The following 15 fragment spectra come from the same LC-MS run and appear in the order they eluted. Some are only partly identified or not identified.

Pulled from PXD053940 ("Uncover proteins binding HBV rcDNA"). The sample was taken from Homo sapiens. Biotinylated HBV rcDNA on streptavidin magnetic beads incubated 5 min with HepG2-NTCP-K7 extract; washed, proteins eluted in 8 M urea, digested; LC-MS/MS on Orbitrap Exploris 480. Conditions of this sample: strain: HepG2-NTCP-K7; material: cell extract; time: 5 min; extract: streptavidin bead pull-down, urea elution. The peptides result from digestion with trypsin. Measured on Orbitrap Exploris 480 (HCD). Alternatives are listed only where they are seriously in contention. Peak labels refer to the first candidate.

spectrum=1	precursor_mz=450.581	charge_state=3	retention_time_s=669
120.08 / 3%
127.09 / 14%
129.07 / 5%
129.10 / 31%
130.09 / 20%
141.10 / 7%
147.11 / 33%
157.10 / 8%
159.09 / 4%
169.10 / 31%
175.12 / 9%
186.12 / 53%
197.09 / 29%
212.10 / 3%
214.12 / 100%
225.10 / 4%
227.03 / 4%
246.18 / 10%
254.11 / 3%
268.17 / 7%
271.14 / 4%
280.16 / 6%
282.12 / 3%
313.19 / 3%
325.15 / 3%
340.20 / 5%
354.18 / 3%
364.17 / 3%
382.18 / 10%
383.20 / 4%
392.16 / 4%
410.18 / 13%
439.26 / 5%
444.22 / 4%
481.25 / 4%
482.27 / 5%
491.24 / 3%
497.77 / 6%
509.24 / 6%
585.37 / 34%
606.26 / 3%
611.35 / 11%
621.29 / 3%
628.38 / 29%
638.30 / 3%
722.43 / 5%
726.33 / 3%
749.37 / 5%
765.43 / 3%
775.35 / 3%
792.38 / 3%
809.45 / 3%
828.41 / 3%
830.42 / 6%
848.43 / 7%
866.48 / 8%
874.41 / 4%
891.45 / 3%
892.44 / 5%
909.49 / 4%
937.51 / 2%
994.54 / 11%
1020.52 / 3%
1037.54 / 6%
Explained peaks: nothing assigned
Putative peptide: not identified

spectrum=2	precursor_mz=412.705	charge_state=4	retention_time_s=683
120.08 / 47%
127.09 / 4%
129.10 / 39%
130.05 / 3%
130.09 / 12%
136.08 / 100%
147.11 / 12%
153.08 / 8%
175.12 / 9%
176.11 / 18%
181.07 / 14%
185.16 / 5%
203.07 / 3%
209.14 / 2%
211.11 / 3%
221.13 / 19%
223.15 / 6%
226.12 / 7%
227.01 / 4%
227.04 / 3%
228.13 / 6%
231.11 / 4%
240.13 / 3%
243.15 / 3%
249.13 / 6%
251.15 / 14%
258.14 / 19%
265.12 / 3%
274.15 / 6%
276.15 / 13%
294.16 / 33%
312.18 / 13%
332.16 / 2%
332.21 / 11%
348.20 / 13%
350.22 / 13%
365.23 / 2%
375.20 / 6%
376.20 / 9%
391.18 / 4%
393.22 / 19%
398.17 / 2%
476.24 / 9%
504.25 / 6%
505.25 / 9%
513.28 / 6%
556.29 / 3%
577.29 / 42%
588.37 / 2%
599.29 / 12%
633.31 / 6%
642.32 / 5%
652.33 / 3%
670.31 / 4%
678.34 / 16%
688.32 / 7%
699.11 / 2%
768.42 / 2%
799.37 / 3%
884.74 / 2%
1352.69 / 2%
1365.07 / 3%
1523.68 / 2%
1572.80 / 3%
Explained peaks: {"147.11": "y(1)", "276.15": "y(2)", "391.18": "y(3)", "633.31": "y(5)", "181.07": "b(1)", "294.16": "b(2)", "393.22": "b(3)", "556.29": "b(4)", "129.10": "y(1)-H2O", "130.09": "y(1)-NH3", "258.14": "y(2)-H2O", "153.08": "a(1)", "365.23": "a(3)", "136.08": "imm(Y)"}
Putative peptide: (+43.01)-HLVYESDKNKDEK
Est. probability: 50%
Other possibilities: HLVYESDK(+43.01)NKDEK (30%); anything else (20%)

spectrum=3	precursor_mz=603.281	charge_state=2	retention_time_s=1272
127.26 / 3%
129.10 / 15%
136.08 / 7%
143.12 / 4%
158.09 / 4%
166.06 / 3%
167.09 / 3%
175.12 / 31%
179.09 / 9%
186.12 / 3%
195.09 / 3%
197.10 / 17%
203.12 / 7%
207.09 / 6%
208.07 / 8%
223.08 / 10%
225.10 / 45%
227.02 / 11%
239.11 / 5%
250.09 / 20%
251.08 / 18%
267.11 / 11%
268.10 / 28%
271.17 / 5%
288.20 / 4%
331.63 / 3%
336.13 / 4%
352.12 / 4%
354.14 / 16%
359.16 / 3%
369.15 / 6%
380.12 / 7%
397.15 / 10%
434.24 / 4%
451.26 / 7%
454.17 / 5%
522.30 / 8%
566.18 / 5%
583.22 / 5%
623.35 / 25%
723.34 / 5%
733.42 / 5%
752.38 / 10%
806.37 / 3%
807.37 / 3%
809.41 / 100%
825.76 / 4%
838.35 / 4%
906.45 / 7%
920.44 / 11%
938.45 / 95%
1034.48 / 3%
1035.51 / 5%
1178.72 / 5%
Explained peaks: {"175.12": "y(1)", "288.20": "y(2)", "451.26": "y(3)", "522.30": "y(4)", "623.35": "y(5)", "752.38": "y(6)", "809.41": "y(7)", "938.45": "y(8)", "268.10": "b(2)", "397.15": "b(3)", "454.17": "b(4)", "158.09": "y(1)-NH3", "271.17": "y(2)-NH3", "434.24": "y(3)-NH3", "920.44": "y(8)-H2O", "250.09": "b(2)-H2O", "369.15": "a(3)", "239.11": "int(HE-CO)", "267.11": "int(HE)", "359.16": "int(GETA)", "136.08": "imm(Y)"}
Putative peptide: (+43.01)-SHEGETAYIR
Est. probability: 90%

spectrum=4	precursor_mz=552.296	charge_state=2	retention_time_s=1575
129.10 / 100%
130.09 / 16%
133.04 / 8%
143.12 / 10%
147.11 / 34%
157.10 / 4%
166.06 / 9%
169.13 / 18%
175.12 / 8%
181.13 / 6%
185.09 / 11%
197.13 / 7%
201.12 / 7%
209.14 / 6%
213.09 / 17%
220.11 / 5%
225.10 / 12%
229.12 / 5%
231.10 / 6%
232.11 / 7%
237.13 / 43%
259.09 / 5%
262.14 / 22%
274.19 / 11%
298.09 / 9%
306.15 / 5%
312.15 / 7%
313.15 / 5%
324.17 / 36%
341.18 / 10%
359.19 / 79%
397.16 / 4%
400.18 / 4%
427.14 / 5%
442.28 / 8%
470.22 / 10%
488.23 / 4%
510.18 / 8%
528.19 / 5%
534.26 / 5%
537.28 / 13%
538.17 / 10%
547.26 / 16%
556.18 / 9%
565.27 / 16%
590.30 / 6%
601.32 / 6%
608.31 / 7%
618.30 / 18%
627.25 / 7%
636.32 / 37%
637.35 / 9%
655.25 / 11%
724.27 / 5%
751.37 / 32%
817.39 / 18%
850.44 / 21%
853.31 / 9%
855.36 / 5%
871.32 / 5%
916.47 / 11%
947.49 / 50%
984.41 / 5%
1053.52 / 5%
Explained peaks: {"175.12": "y(1)", "537.28": "y(4)", "751.37": "y(6)", "850.44": "y(7)", "947.49": "y(8)", "157.10": "b(1)", "129.10": "a(1)", "312.15": "int(PVD)"}
Putative peptide: (+57.02)-VPVDVAYQR
Est. probability: 90%

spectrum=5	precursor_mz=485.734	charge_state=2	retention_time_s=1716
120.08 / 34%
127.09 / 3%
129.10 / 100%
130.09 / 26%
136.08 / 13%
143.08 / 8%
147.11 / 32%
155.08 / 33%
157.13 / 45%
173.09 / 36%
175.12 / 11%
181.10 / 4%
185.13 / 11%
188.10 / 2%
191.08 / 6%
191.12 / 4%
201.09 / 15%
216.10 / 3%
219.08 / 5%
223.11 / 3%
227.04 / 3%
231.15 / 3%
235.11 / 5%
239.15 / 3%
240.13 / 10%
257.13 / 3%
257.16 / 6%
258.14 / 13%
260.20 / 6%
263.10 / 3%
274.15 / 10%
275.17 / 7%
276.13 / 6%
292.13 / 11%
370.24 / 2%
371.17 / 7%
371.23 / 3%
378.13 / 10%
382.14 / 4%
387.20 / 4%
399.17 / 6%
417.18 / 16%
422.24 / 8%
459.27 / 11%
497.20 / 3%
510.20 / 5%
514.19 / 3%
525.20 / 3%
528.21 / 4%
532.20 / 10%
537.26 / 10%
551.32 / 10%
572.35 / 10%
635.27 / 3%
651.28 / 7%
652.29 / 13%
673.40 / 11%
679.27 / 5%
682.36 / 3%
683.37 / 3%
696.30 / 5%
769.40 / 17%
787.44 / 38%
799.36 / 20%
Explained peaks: {"147.11": "y(1)", "275.17": "y(2)", "422.24": "y(3)", "537.26": "y(4)", "652.29": "y(5)", "799.36": "y(6)", "696.30": "b(5)", "129.10": "y(1)-H2O", "130.09": "y(1)-NH3", "257.16": "y(2)-H2O", "258.14": "y(2)-NH3", "635.27": "y(5)-NH3", "417.18": "b(3)-NH3", "532.20": "b(4)-NH3", "679.27": "b(5)-NH3", "378.13": "int(FDD)", "525.20": "int(FDDF)", "120.08": "imm(F)"}
Putative peptide: (+43.01)-KFDDFQK
Est. probability: 80%
Other possibilities: K(+43.01)FDDFQK (10%)

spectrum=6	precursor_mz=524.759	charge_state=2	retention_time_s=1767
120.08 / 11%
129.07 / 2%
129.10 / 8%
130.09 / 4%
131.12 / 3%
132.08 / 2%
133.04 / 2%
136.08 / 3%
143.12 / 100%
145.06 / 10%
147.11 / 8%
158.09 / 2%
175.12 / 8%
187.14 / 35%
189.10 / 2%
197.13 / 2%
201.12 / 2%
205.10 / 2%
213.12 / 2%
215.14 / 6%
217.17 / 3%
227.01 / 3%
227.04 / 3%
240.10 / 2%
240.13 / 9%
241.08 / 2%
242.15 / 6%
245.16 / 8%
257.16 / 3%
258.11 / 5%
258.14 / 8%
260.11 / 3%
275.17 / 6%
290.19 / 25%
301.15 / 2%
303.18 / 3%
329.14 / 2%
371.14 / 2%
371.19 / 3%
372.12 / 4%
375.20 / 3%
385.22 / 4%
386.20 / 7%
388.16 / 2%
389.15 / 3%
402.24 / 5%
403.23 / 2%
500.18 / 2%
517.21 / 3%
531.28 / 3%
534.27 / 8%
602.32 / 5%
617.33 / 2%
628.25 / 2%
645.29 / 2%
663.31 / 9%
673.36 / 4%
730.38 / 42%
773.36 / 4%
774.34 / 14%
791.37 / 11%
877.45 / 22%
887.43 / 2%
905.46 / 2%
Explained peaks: {"147.11": "y(1)", "275.17": "y(2)", "403.23": "y(3)", "534.27": "y(4)", "663.31": "y(5)", "791.37": "y(6)", "145.06": "b(1)", "258.14": "b(2)", "386.20": "b(3)", "774.34": "b(6)", "129.10": "y(1)-H2O", "130.09": "y(1)-NH3", "257.16": "y(2)-H2O", "385.22": "y(3)-H2O", "773.36": "y(6)-H2O", "887.43": "y(7)-NH3", "240.13": "b(2)-H2O", "371.19": "int(IQE)", "388.16": "int(MQQ)", "517.21": "int(QEMQ)"}
Putative peptide: (+43.01)-TIQEMQQK
Est. probability: 90%

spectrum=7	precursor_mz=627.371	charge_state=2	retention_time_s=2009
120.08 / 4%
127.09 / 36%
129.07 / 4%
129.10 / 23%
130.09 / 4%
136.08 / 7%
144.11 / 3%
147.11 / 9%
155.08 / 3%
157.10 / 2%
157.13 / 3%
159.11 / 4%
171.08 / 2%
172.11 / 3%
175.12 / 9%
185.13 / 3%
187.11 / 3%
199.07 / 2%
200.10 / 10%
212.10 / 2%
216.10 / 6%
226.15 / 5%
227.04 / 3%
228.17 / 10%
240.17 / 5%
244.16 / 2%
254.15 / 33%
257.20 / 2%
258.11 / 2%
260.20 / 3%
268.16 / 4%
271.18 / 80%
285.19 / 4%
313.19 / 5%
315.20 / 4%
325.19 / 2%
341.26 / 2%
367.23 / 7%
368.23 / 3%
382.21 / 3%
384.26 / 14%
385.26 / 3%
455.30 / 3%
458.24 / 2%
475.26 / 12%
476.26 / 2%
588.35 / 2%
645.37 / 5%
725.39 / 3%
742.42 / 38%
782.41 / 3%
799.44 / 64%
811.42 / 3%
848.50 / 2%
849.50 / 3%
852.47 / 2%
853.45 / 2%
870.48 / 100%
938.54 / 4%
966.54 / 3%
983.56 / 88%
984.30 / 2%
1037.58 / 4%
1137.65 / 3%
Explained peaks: {"175.12": "y(1)", "475.26": "y(5)", "588.35": "y(6)", "645.37": "y(7)", "742.42": "y(8)", "799.44": "y(9)", "870.48": "y(10)", "983.56": "y(11)", "271.18": "b(2)", "384.26": "b(3)", "455.30": "b(4)", "458.24": "y(5)-NH3", "725.39": "y(8)-NH3", "782.41": "y(9)-NH3", "852.47": "y(10)-H2O", "853.45": "y(10)-NH3", "254.15": "b(2)-NH3", "367.23": "b(3)-NH3", "325.19": "b(7)-NH3²⁺", "127.09": "int(GP-CO)", "129.07": "int(AG)", "129.10": "int(GV-CO)", "155.08": "int(GP)", "157.10": "int(GV)", "157.13": "int(IA-CO)", "185.13": "int(IA)", "212.10": "int(GPG)", "257.20": "int(K(+43.01)I-CO)", "268.16": "int(PGL)", "285.19": "int(K(+43.01)I)"}
Putative peptide: VK(+43.01)IAGPGLGSGVR
Est. probability: 75%
Other possibilities: (+43.01)-VKIAGPGLGSGVR (15%)

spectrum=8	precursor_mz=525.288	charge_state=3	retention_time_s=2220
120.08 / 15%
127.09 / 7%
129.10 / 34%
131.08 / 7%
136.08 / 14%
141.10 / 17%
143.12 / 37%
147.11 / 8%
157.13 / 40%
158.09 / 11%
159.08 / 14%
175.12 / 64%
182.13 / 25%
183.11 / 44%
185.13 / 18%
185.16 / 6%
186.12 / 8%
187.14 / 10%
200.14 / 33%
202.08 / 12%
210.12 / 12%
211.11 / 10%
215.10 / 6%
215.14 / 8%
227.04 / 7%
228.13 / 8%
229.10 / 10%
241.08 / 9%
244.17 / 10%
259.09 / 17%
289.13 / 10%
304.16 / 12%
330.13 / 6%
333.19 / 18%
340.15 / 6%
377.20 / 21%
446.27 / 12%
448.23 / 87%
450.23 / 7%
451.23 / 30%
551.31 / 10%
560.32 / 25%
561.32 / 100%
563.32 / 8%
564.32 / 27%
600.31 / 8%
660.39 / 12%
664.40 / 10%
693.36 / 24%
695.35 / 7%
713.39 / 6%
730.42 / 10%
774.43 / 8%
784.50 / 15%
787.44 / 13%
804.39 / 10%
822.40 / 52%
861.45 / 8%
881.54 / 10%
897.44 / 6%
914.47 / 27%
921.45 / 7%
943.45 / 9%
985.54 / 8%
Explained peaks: {"175.12": "y(1)", "377.20": "y(3)", "448.23": "y(4)", "561.32": "y(5)", "660.39": "y(6)", "774.43": "y(7)", "861.45": "y(8)", "600.31": "b(4)", "713.39": "b(5)", "914.47": "b(7)", "158.09": "y(1)-NH3", "289.13": "y(2)-NH3", "897.44": "b(7)-NH3"}
Putative peptide: K(+57.02)REELSNVLAAMR
Est. probability: 30%
Other possibilities: (+57.02)-KREELSNVLAAMR (20%); KRE(+57.02)ELSNVLAAMR (10%); KREE(+57.02)LSNVLAAMR (10%); anything else (30%)

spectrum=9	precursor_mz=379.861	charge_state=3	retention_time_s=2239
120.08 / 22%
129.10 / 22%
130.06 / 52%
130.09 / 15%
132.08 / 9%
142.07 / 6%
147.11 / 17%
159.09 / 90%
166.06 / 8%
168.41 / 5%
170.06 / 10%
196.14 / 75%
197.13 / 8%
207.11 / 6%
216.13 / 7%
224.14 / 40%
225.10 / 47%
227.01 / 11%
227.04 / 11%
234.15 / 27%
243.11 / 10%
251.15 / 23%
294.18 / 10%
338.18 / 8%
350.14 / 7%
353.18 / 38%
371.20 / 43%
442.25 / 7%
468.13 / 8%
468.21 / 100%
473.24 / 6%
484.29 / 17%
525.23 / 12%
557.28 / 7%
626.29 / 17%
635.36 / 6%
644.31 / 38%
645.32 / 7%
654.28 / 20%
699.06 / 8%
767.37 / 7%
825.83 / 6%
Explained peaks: {"147.11": "y(1)", "234.15": "y(2)", "371.20": "y(3)", "484.29": "y(4)", "468.21": "b(4)", "654.28": "b(5)", "767.37": "b(6)", "129.10": "y(1)-H2O", "130.09": "y(1)-NH3", "216.13": "y(2)-H2O", "224.14": "b(2)-H2O", "353.18": "b(3)-H2O", "626.29": "a(5)", "225.10": "int(HS)", "251.15": "int(LH)", "338.18": "int(LHS)", "159.09": "imm(W)"}
Putative peptide: QLED(-18.01)WLHSK
Est. probability: 55%
Other possibilities: QLE(-18.01)DWLHSK (25%); anything else (20%)

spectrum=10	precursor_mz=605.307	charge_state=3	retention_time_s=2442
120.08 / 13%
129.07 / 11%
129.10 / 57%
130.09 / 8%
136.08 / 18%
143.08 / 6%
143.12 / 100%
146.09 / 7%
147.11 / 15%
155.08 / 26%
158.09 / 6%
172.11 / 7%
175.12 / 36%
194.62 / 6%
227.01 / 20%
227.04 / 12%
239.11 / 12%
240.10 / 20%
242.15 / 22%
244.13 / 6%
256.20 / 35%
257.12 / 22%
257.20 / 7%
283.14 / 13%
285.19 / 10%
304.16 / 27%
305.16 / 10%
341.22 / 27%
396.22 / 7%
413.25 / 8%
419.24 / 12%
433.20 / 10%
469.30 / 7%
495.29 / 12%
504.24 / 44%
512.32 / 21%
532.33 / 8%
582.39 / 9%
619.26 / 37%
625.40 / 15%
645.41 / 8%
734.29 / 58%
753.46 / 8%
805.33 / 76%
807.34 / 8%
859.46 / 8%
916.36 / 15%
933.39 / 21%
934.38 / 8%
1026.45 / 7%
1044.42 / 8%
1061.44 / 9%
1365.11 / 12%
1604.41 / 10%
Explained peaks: {"175.12": "y(1)", "304.16": "y(2)", "433.20": "y(3)", "504.24": "y(4)", "619.26": "y(5)", "734.29": "y(6)", "805.33": "y(7)", "933.39": "y(8)", "1061.44": "y(9)", "172.11": "b(1)", "285.19": "b(2)", "413.25": "b(3)", "512.32": "b(4)", "625.40": "b(5)", "753.46": "b(6)", "158.09": "y(1)-NH3", "916.36": "y(8)-NH3", "1044.42": "y(9)-NH3", "396.22": "b(3)-NH3", "495.29": "b(4)-NH3", "257.20": "a(2)", "242.15": "int(IQ)", "257.12": "int(QQ)", "341.22": "int(IQV)"}
Putative peptide: (+43.01)-KIQVLQQQADDAEER
Est. probability: 90%

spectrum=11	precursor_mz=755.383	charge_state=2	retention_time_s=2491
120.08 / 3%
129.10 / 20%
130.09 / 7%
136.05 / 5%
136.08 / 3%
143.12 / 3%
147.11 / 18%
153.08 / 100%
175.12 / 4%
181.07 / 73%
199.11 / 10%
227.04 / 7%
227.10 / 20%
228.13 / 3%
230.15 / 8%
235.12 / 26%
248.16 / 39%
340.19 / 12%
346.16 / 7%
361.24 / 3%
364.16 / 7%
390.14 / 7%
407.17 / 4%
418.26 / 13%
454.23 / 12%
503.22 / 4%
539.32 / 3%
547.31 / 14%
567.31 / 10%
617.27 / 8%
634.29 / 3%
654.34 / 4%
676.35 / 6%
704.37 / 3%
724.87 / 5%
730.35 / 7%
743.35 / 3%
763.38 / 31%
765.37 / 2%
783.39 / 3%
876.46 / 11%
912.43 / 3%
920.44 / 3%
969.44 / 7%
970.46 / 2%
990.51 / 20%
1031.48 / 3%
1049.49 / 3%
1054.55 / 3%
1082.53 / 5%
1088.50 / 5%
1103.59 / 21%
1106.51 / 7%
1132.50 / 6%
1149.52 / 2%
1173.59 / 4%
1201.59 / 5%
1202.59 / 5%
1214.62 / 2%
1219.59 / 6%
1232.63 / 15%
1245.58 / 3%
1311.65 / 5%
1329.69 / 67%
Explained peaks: {"147.11": "y(1)", "248.16": "y(2)", "361.24": "y(3)", "418.26": "y(4)", "547.31": "y(5)", "676.35": "y(6)", "763.38": "y(7)", "876.46": "y(8)", "990.51": "y(9)", "1103.59": "y(10)", "1232.63": "y(11)", "1329.69": "y(12)", "181.07": "b(1)", "407.17": "b(3)", "634.29": "b(5)", "1149.52": "b(10)", "129.10": "y(1)-H2O", "130.09": "y(1)-NH3", "230.15": "y(2)-H2O", "1214.62": "y(11)-H2O", "617.27": "b(5)-NH3", "730.35": "b(6)-NH3", "1132.50": "b(10)-NH3", "1245.58": "b(11)-NH3", "153.08": "a(1)", "199.11": "int(PE-CO)", "227.10": "int(PE)", "228.13": "int(LN)", "340.19": "int(PEL)", "454.23": "int(PELN)", "567.31": "int(PELNI)", "654.34": "int(PELNIS)"}
Putative peptide: (+43.01)-HPELNISEEGITK
Est. probability: 90%

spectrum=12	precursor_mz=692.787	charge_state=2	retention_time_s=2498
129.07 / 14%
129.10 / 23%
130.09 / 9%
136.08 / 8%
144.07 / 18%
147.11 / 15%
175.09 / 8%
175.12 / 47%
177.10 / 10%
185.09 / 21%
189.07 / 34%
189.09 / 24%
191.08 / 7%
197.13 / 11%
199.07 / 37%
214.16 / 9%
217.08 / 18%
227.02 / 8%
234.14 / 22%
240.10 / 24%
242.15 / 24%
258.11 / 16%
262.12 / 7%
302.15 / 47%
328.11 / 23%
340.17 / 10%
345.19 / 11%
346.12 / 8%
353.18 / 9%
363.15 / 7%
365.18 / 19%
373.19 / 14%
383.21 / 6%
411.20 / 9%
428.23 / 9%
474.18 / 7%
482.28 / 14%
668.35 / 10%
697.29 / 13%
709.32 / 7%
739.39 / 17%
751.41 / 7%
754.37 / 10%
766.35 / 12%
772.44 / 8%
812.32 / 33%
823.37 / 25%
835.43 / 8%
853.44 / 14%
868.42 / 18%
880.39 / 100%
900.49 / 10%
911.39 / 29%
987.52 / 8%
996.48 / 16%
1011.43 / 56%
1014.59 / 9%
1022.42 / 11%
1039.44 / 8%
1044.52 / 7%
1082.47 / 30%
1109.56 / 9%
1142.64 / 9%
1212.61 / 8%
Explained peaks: {"147.11": "y(1)", "234.14": "y(2)", "365.18": "y(3)", "697.29": "y(5)", "812.32": "y(6)", "911.39": "y(7)", "1039.44": "y(8)", "217.08": "b(2)", "346.12": "b(3)", "474.18": "b(4)", "129.10": "y(1)-H2O", "130.09": "y(1)-NH3", "1022.42": "y(8)-NH3", "199.07": "b(2)-H2O", "328.11": "b(3)-H2O", "189.09": "a(2)"}
Putative peptide: DTEQVDNW(+31.99)MSK
Est. probability: 85%
Other possibilities: anything else (15%)

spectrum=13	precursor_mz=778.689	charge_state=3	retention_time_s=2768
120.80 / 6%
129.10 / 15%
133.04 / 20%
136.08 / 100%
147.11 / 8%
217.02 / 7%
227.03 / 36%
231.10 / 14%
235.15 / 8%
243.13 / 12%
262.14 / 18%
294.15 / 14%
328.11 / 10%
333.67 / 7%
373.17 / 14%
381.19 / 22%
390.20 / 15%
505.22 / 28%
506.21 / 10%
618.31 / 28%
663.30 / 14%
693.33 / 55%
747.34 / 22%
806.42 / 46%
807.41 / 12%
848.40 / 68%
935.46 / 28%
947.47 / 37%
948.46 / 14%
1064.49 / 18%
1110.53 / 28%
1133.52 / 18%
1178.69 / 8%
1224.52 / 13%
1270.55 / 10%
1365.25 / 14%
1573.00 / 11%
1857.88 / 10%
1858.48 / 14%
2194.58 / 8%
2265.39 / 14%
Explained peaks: {"147.11": "y(1)", "262.14": "y(2)", "390.20": "y(3)", "505.22": "y(4)", "618.31": "y(5)", "747.34": "y(6)", "848.40": "y(7)", "947.47": "y(8)", "1110.53": "y(9)", "1270.55": "y(10)", "294.15": "b(2)", "381.19": "b(3)", "693.33": "b(7)", "806.42": "b(8)", "935.46": "b(9)", "1064.49": "b(10)", "1224.52": "b(11)", "373.17": "y(3)-NH3", "129.10": "a(1)", "231.10": "int(TE)", "243.13": "int(LE)", "133.04": "imm(C(cam))", "136.08": "imm(Y)"}
Putative peptide: (+57.02)-VHSPSGALEEC(+57.02)YVTEIDQDK
Est. probability: 45%
Other possibilities: VH(+57.02)SPSGALEEC(+57.02)YVTEIDQDK (25%); anything else (30%)

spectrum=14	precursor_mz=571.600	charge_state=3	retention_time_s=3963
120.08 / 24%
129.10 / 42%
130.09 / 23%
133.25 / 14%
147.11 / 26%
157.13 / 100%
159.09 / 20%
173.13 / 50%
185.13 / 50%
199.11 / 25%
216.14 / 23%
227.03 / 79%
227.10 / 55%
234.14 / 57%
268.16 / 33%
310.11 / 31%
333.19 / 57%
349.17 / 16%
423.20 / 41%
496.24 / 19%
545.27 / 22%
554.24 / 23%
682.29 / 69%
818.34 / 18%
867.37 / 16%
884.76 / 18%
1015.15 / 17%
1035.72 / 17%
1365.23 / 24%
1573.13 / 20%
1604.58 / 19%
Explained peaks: {"147.11": "y(1)", "333.19": "y(2)", "545.27": "y(4)", "310.11": "b(2)", "423.20": "b(3)", "554.24": "b(4)", "682.29": "b(5)", "129.10": "y(1)-H2O", "130.09": "y(1)-NH3", "159.09": "imm(W)"}
Putative peptide: (+43.01)-EHIMQMLQNPDWK
Est. probability: 85%
Other possibilities: anything else (15%)

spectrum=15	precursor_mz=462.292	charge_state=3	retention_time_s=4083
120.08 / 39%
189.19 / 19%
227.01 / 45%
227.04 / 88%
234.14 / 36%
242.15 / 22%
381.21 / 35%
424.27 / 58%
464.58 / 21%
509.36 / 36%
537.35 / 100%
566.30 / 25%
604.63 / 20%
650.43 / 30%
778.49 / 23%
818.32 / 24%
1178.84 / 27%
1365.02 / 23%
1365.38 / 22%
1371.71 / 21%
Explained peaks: {"234.14": "y(2)", "381.21": "y(3)", "424.27": "b(3)", "537.35": "b(4)", "650.43": "b(5)", "778.49": "b(6)", "509.36": "a(4)", "242.15": "int(LQ)", "120.08": "imm(F)"}
Putative peptide: (+57.02)-RPLILQLIFSK
Est. probability: 70%
Other possibilities: anything else (30%)